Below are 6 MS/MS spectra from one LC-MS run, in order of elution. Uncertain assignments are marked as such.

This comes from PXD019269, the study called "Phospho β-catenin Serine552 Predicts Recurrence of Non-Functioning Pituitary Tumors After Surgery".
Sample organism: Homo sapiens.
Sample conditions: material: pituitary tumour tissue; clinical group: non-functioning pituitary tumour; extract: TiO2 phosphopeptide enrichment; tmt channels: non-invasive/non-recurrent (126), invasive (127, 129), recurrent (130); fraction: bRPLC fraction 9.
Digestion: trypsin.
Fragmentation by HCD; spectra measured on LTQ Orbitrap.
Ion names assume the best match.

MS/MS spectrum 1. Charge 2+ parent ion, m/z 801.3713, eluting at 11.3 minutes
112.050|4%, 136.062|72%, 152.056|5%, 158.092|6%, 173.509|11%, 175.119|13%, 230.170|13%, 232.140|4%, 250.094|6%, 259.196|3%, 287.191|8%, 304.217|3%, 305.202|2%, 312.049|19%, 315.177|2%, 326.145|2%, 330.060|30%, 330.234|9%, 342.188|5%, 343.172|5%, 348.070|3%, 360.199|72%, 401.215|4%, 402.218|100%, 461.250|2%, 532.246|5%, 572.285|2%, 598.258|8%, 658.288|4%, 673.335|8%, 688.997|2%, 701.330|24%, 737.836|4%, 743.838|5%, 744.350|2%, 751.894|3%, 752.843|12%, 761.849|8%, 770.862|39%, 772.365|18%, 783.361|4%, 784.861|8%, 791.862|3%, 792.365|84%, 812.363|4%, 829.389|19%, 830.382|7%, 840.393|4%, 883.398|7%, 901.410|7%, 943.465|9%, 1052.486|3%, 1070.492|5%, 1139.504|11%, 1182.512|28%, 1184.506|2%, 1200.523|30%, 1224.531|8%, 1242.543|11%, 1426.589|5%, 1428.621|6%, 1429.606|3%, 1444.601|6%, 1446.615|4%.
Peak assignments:
y1 +R: 175.119
y2 +G: 232.140
y3 +Q: 360.199
y5 +GD: 532.246
y8 +GP[Oxidation]Q: 830.382
y9 +A: 901.410
y12 +P[Oxidation]GE: 1200.523
b1 +[TMT6plex]-G: 287.191
b2 +D: 402.218
b4 +P[Oxidation]G: 572.285
b5 +E: 701.330
b6 +A: 772.365
b7 +G: 829.389
b9 +P[Oxidation]Q: 1070.492
b11 +GD: 1242.543
y1-17: 158.092
y3-18: 342.188
y3-17: 343.172
y8-18: 812.363
y9-18: 883.398
y12-18: 1182.512
b9-18: 1052.486
b11-18: 1224.531
a1: 259.196
a5: 673.335
precursor-18^2: 792.365
intact tag: 230.170
Candidate peptides:
#1 [TMT6plex]-GDP[Oxidation]GEAGP[Oxidation]QGDQGR, probability 75%
#2 something else, probability 25%
Neutral mass: 1600.728 Da

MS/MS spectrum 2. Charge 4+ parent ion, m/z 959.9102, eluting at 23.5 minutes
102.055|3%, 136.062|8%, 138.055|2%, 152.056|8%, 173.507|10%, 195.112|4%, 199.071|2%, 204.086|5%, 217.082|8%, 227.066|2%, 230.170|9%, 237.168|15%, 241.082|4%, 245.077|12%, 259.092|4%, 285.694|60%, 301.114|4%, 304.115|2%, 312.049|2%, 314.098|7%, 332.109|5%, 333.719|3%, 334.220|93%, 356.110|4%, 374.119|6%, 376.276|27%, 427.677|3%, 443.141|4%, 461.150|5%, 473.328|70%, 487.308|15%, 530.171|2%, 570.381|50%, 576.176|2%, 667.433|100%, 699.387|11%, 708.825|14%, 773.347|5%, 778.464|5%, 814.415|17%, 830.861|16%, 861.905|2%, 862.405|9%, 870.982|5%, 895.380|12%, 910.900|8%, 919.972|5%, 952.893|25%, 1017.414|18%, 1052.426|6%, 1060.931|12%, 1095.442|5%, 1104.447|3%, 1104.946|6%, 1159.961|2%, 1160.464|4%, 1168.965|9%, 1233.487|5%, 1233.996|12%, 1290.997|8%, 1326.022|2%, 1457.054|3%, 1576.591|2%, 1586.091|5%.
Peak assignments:
y1 +K[TMT6plex]: 376.276
y2 +P: 473.328
y2^2: 237.168
y3 +P: 570.381
y3^2: 285.694
y4 +P: 667.433
y4^2: 334.220
y28^3: 1160.464
b2 +K[TMT6plex]E: 487.308
b4 +PD: 699.387
b5 +D: 814.415
b10^2: 708.825
b11^2 +E: 773.347
b12^2 +D: 830.861
b13^2 +E: 895.380
b14^2 +D: 952.893
b15^2 +E: 1017.414
b16^2 +S: 1060.931
b17^2 +S: 1104.447
b18^2 +E: 1168.965
b19^2 +E: 1233.487
b20^2 +D: 1290.997
y5-18: 778.464
b16-17^2: 1052.426
b17-18^2: 1095.442
b18-18^2: 1159.961
b25-18^2: 1576.591
int(PP): 195.112
int(ES-18): 199.071
int(ES): 217.082
int(DE-18): 227.066
int(EE-18): 241.082
int(DE): 245.077
int(EE): 259.092
int(ESS): 304.115
int(DES-18): 314.098
int(DES): 332.109
int(EDE-18): 356.110
int(EDE): 374.119
int(EDES): 461.150
immonium E: 102.055
intact tag: 230.170
b17^2 13C: 1104.946
b19^2 13C: 1233.996
Candidate peptides:
#1 K[TMT6plex]EPDDSRDEDEDEDESSEEDSEDEEPPPK[TMT6plex], probability 55%
#2 [TMT6plex]-KEPDDSRDEDEDEDESSEEDSEDEEPPPK[TMT6plex], probability 45%
The doubt is over which residue is modified.
Species: Homo sapiens
Neutral mass: 3835.612 Da

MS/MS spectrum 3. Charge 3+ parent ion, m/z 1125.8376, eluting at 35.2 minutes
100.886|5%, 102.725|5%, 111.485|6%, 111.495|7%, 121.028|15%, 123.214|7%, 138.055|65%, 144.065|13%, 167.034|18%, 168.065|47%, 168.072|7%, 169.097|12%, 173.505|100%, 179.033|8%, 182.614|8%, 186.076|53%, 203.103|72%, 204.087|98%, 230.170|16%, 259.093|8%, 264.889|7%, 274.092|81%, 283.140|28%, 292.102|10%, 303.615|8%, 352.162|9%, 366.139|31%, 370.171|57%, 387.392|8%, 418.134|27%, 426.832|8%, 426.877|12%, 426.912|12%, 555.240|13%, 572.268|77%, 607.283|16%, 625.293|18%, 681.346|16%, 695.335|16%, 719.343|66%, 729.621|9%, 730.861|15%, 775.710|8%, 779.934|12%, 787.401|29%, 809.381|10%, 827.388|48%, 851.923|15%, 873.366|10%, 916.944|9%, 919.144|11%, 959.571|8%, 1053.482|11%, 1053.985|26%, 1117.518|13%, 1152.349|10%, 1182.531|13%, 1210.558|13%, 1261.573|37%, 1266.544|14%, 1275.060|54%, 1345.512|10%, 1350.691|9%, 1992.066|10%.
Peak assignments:
y2 +PS: 203.103
y6: 572.268
y9 +PGT: 827.388
b5: 719.343
b11^2: 695.335
b12^2 +A: 730.861
b13^2 +L: 787.401
b14^2 +E: 851.923
b17^2 +EC[Carbamidomethyl]N: 1053.482
b18^2 +Q: 1117.518
b20^2 +EG: 1210.558
b21^2 +E: 1275.060
y6-17: 555.240
y9-18: 809.381
b21-17^2: 1266.544
int(PAN): 283.140
int(PANS): 370.171
intact tag: 230.170
b17^2 13C: 1053.985
Candidate peptides:
#1 [TMT6plex]-GSETDGRDQTIALEEC[Carbamidomethyl]NQEGEPGTPANSPS, probability 90%
Bonds covered: 11 of 29
Species: Homo sapiens
Neutral mass: 3374.491 Da
Order not fixed by the main ion series: G1-D5, G6-I11, E15-N17, E19-G20, P22-T24, P25-S28, P29-S30

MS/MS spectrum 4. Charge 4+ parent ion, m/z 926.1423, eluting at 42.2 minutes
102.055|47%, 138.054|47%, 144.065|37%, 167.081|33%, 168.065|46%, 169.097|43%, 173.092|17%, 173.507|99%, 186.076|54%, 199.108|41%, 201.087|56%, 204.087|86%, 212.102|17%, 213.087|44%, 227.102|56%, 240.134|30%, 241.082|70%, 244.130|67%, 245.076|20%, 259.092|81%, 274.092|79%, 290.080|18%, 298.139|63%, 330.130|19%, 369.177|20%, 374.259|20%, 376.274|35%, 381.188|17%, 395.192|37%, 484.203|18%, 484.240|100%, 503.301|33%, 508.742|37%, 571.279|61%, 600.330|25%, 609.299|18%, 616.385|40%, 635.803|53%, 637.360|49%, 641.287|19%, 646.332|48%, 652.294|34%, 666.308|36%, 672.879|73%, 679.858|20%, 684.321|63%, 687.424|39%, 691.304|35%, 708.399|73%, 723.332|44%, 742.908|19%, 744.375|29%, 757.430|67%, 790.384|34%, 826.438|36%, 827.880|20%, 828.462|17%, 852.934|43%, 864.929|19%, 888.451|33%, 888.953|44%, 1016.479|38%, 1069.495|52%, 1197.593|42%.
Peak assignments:
y2 +PQ: 244.130
y3 +H: 381.188
y6 +PPA: 646.332
y8 +GS: 790.384
y10 +PE: 1016.479
y10^2: 508.742
b5: 757.430
b6 +A: 828.462
y2-17: 227.102
immonium E: 102.055
Candidate peptides:
#1 [TMT6plex]-LEEGVAS[Phospho]DEEAEEAQPGSGPS[Phospho]PEPEGSPPAHPQ as its M+1 isotope, probability 45%
#2 [TMT6plex]-LEEGVAS[Phospho]DEEAEEAQPGS[Phospho]GPSPEPEGSPPAHPQ as its M+1 isotope, probability 15%
#3 something else, probability 40%
The doubt is over which residue is modified.
Neutral mass: 3700.540 Da (M+1 peak)

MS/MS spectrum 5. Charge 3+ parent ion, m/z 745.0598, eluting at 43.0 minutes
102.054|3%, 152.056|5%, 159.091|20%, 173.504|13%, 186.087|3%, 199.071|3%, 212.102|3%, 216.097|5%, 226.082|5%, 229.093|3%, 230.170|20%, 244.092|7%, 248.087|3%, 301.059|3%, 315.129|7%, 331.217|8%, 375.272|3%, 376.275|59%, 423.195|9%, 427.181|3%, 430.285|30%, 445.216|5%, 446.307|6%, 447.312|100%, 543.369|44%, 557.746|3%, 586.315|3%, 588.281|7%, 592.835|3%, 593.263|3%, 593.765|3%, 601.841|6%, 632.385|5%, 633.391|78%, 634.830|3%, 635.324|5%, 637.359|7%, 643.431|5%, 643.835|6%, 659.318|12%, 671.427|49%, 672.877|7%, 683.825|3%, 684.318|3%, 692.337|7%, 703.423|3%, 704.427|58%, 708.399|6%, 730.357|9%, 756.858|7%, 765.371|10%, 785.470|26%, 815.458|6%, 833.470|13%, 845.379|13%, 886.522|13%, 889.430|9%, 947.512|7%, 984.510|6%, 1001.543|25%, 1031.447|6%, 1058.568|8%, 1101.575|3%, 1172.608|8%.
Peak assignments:
y1 +K[TMT6plex]: 376.275
y2 +A: 447.312
y3 +W: 633.391
y4 +A: 704.427
y5 +E: 833.470
y6 +N: 947.512
b1 +[TMT6plex]-T: 331.217
b2 +V: 430.285
b3 +L: 543.369
b4 +Q: 671.427
b5 +N: 785.470
b6 +T: 886.522
b7 +D: 1001.543
b8 +G: 1058.568
b9 +N: 1172.608
y5-18: 815.458
b7-17: 984.510
a4: 643.431
int(NT): 216.097
int(NE-18): 226.082
int(NN): 229.093
int(NE): 244.092
int(NEA): 315.129
immonium E: 102.054
immonium W: 159.091
intact tag: 230.170
Candidate peptides:
#1 [TMT6plex]-TVLQNTDGNNNEAWAK[TMT6plex], probability 95%
Bonds covered: 15 of 15
Neutral mass: 2232.158 Da
Order not fixed by the main ion series: none

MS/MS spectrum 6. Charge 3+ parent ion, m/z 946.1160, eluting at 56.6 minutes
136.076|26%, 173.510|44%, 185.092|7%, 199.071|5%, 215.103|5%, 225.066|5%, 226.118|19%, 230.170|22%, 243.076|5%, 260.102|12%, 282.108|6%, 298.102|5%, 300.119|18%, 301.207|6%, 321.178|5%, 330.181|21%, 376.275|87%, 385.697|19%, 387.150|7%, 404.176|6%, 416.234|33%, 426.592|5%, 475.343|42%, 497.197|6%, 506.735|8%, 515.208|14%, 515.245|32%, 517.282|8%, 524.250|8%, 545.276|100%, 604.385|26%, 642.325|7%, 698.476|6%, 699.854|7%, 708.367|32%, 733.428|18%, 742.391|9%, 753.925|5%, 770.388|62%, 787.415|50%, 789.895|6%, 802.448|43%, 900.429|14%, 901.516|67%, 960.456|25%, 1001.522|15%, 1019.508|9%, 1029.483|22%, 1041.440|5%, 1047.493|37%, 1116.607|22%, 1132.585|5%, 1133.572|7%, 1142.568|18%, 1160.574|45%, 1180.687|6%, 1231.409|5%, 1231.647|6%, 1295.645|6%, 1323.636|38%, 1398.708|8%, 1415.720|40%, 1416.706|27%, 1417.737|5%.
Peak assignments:
y1 +K[TMT6plex]: 376.275
y3 +DL: 604.385
y5 +T[Phospho]D: 900.429
b2 +[TMT6plex]-EG: 416.234
b3 +E: 545.276
b4 +P: 642.325
y5-98: 802.448
a3: 517.282
intact tag: 230.170
Candidate peptides:
#1 [TMT6plex]-EGEPRIDINM[Oxidation]SGFNET[Phospho]DDLK[TMT6plex] as its M+2 isotope, probability 60%
#2 something else, probability 40%
Neutral mass: 2835.326 Da (M+2 peak)